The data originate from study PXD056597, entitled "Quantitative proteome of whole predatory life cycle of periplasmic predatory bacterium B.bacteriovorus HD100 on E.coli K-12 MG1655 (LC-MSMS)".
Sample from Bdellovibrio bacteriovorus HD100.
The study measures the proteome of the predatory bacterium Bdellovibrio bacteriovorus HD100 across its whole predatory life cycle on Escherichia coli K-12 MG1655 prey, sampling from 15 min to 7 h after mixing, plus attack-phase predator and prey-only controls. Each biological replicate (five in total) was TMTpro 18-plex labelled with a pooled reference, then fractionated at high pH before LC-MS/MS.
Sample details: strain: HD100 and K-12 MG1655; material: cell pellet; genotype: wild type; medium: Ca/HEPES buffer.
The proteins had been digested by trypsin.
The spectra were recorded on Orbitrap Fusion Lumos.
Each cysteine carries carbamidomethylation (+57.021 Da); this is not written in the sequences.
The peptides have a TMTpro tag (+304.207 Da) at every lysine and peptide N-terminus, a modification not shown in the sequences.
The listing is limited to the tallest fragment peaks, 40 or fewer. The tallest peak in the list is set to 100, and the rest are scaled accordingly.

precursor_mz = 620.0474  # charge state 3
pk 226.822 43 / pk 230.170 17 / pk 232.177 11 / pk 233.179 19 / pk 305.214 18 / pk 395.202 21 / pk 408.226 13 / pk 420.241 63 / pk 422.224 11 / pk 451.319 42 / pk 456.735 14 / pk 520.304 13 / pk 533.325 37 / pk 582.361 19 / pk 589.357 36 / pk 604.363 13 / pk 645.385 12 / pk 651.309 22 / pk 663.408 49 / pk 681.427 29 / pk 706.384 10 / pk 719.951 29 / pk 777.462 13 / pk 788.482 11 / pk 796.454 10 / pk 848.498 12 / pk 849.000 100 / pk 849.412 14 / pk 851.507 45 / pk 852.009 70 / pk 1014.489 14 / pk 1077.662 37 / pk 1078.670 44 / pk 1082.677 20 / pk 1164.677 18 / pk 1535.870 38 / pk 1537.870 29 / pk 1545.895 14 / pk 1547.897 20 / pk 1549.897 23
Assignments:
451.319 y1+
582.361 y2+
681.427 y3+
796.454 y4+
663.408 y6++
719.951 y7++
420.241 b1+
533.325 b2+
589.357 b5++
645.385 internal PKD
305.214 whole tag
Top candidate: DIPKDVMK
Match confidence: confident, 99%
Molecular formula: C65[13C]21H147N13[15N]6O22S
Precursor error: -0.6 ppm
Intensity explained: 32%
Cleavages seen: 6 of 7
Protein: Lon protease (lon, Q6MH16)
Protein positions: 775-782
Neutral mass: 1857.120 Da